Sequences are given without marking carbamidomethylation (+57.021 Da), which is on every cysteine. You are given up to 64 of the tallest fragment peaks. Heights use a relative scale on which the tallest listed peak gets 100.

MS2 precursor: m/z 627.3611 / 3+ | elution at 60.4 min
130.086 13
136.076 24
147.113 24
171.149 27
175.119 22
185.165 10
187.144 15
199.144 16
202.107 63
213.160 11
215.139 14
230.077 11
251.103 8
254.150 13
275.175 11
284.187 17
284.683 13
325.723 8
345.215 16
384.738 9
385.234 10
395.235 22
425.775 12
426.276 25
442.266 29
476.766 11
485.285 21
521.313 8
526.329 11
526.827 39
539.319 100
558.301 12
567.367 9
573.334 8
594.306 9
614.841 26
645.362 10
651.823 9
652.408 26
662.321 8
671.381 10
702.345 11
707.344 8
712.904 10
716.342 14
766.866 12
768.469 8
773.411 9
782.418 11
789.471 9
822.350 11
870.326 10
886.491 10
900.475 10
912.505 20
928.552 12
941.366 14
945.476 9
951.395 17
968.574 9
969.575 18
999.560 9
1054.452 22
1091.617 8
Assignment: KDVIPVHYYLIPPPTK
Match confidence: 99%
Not ruled out: n/a
Precursor error: +0.4 ppm | Cleavages seen: 10 of 15 | Protein: Tripeptidyl-peptidase 2 (Tpp2, Q64514) | Position in protein: 997-1012 | Order not fixed by the main ion series: K1-I4, P5-V6, P14-T15
Fragment matches: 539.319 -> y5, 442.266 -> y4, 614.841 -> b10++, 652.408 -> b6, 136.076 -> Imm-Y, 147.113 -> y1, 395.235 -> b7++, 345.215 -> y3, 130.086 -> y1-NH3, 558.301 -> b9++, 928.552 -> y8, 476.766 -> b8++, 712.904 -> y12++, 671.381 -> b11++, 789.471 -> b7, 521.313 -> y5-H2O, 1091.617 -> y9

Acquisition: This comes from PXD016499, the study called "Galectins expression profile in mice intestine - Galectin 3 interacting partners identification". The sample is from Mus musculus. Experimental condition: strain: C57BL/6; material: jejunum enterocytes. Enzymatic digestion was performed using trypsin. Fragmented using HCD.